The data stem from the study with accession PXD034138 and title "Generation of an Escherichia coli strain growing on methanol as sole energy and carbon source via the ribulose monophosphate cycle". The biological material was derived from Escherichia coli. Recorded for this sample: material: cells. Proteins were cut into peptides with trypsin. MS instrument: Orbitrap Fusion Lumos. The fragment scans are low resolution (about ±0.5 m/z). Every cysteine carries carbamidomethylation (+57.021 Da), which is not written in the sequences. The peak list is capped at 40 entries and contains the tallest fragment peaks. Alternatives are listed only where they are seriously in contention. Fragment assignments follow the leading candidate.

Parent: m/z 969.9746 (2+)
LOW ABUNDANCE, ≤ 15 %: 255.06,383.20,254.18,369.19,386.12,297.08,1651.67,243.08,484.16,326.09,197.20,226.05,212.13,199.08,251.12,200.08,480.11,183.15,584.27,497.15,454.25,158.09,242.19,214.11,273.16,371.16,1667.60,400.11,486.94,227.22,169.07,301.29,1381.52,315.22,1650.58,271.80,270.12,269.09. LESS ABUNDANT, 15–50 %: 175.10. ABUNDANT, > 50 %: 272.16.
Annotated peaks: none
Possible peptides: unidentified
Neutral mass: 1937.935 Da